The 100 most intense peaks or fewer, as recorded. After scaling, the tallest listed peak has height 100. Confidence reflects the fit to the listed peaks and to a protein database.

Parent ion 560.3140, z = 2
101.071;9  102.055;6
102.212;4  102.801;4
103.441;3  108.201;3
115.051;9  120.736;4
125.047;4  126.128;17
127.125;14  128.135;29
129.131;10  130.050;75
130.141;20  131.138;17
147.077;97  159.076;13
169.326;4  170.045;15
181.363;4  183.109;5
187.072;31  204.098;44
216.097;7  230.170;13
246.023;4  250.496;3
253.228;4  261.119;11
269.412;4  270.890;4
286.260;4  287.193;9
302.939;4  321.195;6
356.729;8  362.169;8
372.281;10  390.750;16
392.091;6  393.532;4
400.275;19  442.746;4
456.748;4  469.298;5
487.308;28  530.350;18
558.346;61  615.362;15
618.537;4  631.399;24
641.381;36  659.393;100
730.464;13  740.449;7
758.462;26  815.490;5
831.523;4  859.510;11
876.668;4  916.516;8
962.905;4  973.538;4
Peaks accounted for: 147.077 y1, 204.098 y2, 261.119 y3, 362.169 y4, 287.193 b1, 400.275 b2, 487.308 b3, 558.346 b4, 659.393 b5, 758.462 b6, 859.510 b7, 187.072 y2-NH3, 469.298 b3-H2O, 641.381 b5-H2O, 740.449 b6-H2O, 372.281 a2, 530.350 a4, 631.399 a5, 730.464 a6, 115.051 int. GG, 159.076 int. SA, 216.097 int. TGG, 101.071 Q immonium, 230.170 whole tag, 126.128 reporter ion, 127.125 reporter ion, 128.135 reporter ion, 129.131 reporter ion, 130.141 reporter ion, 131.138 reporter ion
Likeliest peptide: (+229.16)-GLSATVTGGQ
Conf.: 0.99
Elemental formula: C44[13C]4H83N12[15N]O17
Theoretical neutral mass: 1118.6134 Da
Precursor mass error: +0.0 ppm
Intensity explained: 74%
Backbone bonds with an ion: 9 of 9
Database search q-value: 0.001
Termini: one end was not made by the enzyme
Residues the ladder does not order: none

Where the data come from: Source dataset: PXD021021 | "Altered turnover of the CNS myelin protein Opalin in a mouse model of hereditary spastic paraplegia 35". Material from Mus musculus was analysed. Recorded for this sample: material: brain myelin; mixed conditions: wild type and FA2H knockout at 6, 13 and 17 months. Digestion enzyme: trypsin. Source instrument: LTQ Orbitrap Velos. Fragments with a clear isotope pattern were recalculated as singly charged ions.